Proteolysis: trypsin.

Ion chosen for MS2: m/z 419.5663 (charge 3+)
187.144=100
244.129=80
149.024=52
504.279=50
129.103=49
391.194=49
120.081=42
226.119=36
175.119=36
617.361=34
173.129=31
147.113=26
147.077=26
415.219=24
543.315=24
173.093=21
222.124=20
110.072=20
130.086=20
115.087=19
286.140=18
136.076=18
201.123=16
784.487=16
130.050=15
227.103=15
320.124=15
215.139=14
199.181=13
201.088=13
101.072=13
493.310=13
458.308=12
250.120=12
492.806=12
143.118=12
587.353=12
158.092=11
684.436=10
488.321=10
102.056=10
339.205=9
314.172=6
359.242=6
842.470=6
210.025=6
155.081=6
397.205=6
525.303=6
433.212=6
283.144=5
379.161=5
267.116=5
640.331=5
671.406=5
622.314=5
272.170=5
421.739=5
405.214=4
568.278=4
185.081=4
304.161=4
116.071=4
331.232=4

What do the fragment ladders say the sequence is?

The precursor sits at m/z 419.5663 with charge 3+, so the neutral mass is 1255.677 Da.

For the y series, read from the C-terminus and start from water plus a proton (19.018):
y1 175.119: +156.101 = R
y2 304.161: +129.042 = E
y3 391.194: +87.033 = S
y4 504.279: +113.085 = L/I
y5 617.361: +113.082 = L/I
y7 842.470: +225.109 = possibly P + Q
How far from the last y ion to MH+? 414.21 = a gap, not read here

The b series is read from the N-terminus and starts from a proton (1.007):
b2 201.088: +200.081 = possibly A + E
b3 314.172: +113.084 = L/I
b4 415.219: +101.047 = T
b6 640.331: +225.112 = possibly P + Q

Result: [200.081 Da]LT[225.112 Da]LLSER, incomplete where a mass is shown. Each L may be isoleucine.

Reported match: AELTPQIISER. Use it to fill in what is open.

- AE: calculated 200.080, observed 200.081
- PQ: calculated 225.111, observed 225.112
The peptide's calculated mass is 1255.677 Da.

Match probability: 99%
Peak annotations:
101.07 → Q immonium
102.06 → E immonium
158.09 → y1-NH3
173.09 → a2
175.12 → y1
201.09 → b2
244.13 → y4-NH3^2
304.16 → y2
314.17 → b3
339.21 → int PQI
391.19 → y3
397.21 → b4-H2O
415.22 → b4
421.74 → y7^2
504.28 → y4
617.36 → y5
622.31 → b6-H2O
640.33 → b6
842.47 → y7